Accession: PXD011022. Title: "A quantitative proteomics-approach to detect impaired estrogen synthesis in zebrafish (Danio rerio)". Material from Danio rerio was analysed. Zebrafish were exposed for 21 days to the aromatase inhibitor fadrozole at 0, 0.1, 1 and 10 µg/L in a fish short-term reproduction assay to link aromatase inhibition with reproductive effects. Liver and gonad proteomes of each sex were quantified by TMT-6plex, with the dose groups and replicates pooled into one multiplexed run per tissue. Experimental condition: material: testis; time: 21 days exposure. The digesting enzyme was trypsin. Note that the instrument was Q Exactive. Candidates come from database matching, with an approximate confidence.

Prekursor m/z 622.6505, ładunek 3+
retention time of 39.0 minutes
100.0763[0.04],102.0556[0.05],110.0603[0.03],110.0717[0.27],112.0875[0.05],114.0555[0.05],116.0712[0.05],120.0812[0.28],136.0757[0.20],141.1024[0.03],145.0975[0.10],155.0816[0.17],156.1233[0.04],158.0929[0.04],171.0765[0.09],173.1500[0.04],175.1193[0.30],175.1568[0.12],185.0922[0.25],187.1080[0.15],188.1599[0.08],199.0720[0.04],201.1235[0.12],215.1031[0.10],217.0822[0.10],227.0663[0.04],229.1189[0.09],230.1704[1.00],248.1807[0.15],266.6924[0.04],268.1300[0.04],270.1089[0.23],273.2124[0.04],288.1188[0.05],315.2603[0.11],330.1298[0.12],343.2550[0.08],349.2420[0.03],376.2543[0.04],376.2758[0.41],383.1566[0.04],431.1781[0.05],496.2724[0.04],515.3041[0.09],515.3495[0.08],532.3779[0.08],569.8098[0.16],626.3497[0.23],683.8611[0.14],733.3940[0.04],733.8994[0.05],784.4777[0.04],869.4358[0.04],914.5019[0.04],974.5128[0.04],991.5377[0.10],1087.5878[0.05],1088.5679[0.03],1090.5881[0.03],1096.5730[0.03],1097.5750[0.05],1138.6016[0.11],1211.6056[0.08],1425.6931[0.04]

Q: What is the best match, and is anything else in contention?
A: (+42.01)-AATDVDIFSNEEK(+229.16)R (prob. 99%)

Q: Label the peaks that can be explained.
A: intact tag at 230.1704, y1 at 175.1193, immonium F at 120.0812, b2 at 185.0922, int. ATD-H2O at 270.1089, y8++ at 626.3497, y7++ at 569.8098, y9++ at 683.8611, int. DVD at 330.1298, y7 at 1138.6016, y6 at 991.5377, y2 at 532.3779, y2-NH3 at 515.3495, b1 at 114.0555, immonium R-NH3 at 112.0875, y10++ M+1 at 733.8994, int. TDVD at 431.1781, immonium E at 102.0556, int. ATD at 288.1188, y10++ at 733.3940, b4-H2O at 383.1566, y2++ at 266.6924, y6++ at 496.2724, y6-NH3 at 974.5128, y1-NH3 at 158.0929, b3-H2O at 268.1300